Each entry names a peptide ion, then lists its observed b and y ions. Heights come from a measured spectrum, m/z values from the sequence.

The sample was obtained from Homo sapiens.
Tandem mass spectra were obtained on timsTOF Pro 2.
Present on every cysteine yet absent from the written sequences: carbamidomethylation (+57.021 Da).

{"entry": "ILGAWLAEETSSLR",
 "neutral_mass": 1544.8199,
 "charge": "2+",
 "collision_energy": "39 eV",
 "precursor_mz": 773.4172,
 "msms": [[892.437, 100, "y8+"], [462.267, 51, "y4+"], [821.400, 41, "y7+"], [1005.521, 40, "y9+"], [1191.600, 40, "y10+"], [654.397, 34, "b6+"], [284.197, 32, "b3+"], [563.315, 27, "y5+"], [1319.659, 27, "y12+"], [725.434, 26, "b7+"], [355.234, 26, "b4+"], [854.477, 25, "b8+"], [541.313, 24, "b5+"], [692.357, 22, "y6+"], [1262.638, 20, "y11+"]]}

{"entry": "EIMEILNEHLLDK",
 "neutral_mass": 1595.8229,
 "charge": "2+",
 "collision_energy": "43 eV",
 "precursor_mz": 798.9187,
 "msms": [[981.536, 100, "y8+"], [503.217, 76, "b4+"], [625.367, 51, "y5+"], [1094.620, 45, "y9+"], [868.452, 40, "y7+"], [843.428, 40, "b7+"], [754.409, 38, "y6+"], [488.308, 33, "y4+"], [374.174, 32, "b3+"], [375.224, 32, "y3+"], [1109.530, 31, "b9+"], [262.140, 24, "y2+"], [616.301, 21, "b5+"], [1354.703, 19, "y11+"], [1222.614, 15, "b10+"], [729.385, 13, "b6+"], [1223.663, 13, "y10+"]]}

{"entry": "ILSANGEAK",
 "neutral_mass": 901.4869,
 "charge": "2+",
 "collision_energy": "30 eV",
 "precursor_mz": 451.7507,
 "msms": [[676.326, 100, "y7+"], [589.294, 71, "y6+"], [227.175, 47, "b2+"], [518.257, 45, "y5+"], [789.410, 40, "y8+"], [404.214, 38, "y4+"]]}

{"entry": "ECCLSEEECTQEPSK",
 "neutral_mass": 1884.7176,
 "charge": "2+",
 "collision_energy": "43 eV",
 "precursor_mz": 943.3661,
 "msms": [[331.198, 100, "y3+"], [450.111, 66, "b3+"], [978.420, 64, "y8+"], [1323.537, 40, "y11+"], [1236.505, 36, "y10+"], [689.346, 33, "y6+"], [779.270, 20, "b6+"]]}

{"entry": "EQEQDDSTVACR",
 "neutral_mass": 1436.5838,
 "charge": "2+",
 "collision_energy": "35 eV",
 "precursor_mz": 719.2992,
 "msms": [[406.187, 100, "y3+"], [258.108, 62, "b2+"], [923.389, 39, "y8+"], [505.255, 38, "y4+"], [335.150, 36, "y2+"], [808.362, 36, "y7+"], [693.335, 24, "y6+"], [387.151, 23, "b3+"], [606.303, 22, "y5+"], [1180.490, 19, "y10+"], [1051.447, 16, "y9+"]]}

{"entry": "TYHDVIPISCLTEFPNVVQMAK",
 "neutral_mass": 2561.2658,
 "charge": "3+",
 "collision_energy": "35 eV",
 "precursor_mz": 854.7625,
 "msms": [[513.766, 100, "b9++"], [443.744, 63, "y8++"], [917.466, 61, "y16++"], [729.357, 60, "b6+"], [886.482, 60, "y8+"], [517.279, 53, "y9++"], [688.866, 51, "y12++"], [517.204, 44, "b4+"], [826.409, 43, "b7+"], [402.177, 42, "b3+"], [616.273, 38, "b5+"], [700.848, 37, "b12++"], [593.782, 37, "b10++"], [632.324, 37, "y11++"], [838.903, 35, "b14++"], [1043.519, 35, "b18++"], [1023.542, 34, "y18++"], [477.249, 33, "y4+"], [765.369, 33, "b13++"], [1033.550, 32, "y9+"], [993.985, 31, "b17++"], [939.493, 30, "b8+"], [944.451, 29, "b16++"], [413.708, 27, "b7++"], [576.317, 27, "y5+"], [1299.640, 24, "b11+"], [1186.556, 22, "b10+"], [1536.755, 22, "y13+"], [1376.724, 21, "y12+"], [1263.640, 19, "y11+"], [650.324, 17, "b11++"], [1162.593, 17, "y10+"], [675.386, 14, "y6+"], [1026.526, 3, "b9+"], [1529.730, 3, "b13+"]]}